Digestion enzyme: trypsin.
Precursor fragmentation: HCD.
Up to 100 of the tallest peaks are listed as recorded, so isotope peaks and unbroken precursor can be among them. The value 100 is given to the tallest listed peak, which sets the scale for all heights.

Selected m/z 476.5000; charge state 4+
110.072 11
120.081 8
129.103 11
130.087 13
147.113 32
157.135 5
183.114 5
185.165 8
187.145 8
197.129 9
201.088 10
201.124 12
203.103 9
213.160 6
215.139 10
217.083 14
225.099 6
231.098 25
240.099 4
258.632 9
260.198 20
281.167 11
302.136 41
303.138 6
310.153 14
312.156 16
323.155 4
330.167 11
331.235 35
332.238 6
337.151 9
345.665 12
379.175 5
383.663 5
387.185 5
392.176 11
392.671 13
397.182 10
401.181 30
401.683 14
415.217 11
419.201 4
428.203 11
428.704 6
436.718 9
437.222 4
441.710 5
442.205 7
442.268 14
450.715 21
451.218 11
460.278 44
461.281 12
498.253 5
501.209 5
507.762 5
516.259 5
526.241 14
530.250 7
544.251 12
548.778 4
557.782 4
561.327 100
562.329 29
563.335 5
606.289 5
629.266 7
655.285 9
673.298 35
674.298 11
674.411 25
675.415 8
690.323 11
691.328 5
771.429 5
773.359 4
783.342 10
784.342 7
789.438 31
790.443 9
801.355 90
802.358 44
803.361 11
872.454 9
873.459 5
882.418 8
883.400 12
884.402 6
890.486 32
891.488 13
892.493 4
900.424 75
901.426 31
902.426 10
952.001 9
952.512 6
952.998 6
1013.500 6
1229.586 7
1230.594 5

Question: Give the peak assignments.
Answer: 561.327 -> y5, 801.355 -> b7, 900.424 -> b8, 802.358 -> b7 M+1, 460.278 -> y4, 302.136 -> internal TEA, 673.298 -> b6, 331.235 -> y3, 147.113 -> y1, 890.486 -> y8, 901.426 -> b8 M+1, 789.438 -> y7, 401.181 -> b7^2, 562.329 -> y5 M+1, 231.098 -> internal TE, 674.411 -> y6, 450.715 -> b8^2, 260.198 -> y2, 312.156 -> internal LTD-18, 442.268 -> y4-18, 217.083 -> internal TD, 310.153 -> b3, 526.241 -> b5-18, 401.683 -> b7^2 M+1, 130.087 -> y1-17, 891.488 -> y8 M+1, 392.671 -> b7-17^2, 461.281 -> y4 M+1, 883.400 -> b8-17, 544.251 -> b5, 392.176 -> b7-18^2, 330.167 -> internal LTD, 281.167 -> y5^2, 129.103 -> y1-18, 110.072 -> immonium H, 674.298 -> b6 M+1, 415.217 -> internal ITEA, 451.218 -> b8^2 M+1, 803.361 -> b7 M+2, 902.426 -> b8 M+2, 201.088 -> internal EA, 397.182 -> b4, 215.139 -> internal LT, 783.342 -> b7-18, 790.443 -> y7 M+1, 197.129 -> internal LT-18, 952.001 -> precursor^2, 655.285 -> b6-18, 337.151 -> b6^2, 203.103 -> internal TE-28, 882.418 -> b8-18, 185.165 -> internal VL-28, 187.145 -> internal LT-28, 120.081 -> immonium F, 675.415 -> y6 M+1, 784.342 -> b7-18 M+1, 442.205 -> b8-17^2, 1229.586 -> b11, 1013.500 -> b9, 332.238 -> y3 M+1, 303.138 -> internal TEA M+1, 884.402 -> b8-17 M+1, 225.099 -> internal HS, 213.160 -> internal VL, 563.335 -> y5 M+2, 771.429 -> y7-18, 441.710 -> b8-18^2, 379.175 -> b4-18, 606.289 -> b11-18^2, 516.259 -> a5, 498.253 -> b9-18^2, 1230.594 -> b11 M+1, 501.209 -> internal HSFE, 557.782 -> b10^2, 892.493 -> y8 M+2, 548.778 -> b10-18^2, 773.359 -> a7

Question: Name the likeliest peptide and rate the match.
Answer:
* TAHSFEQVLTDITEAIK [99%]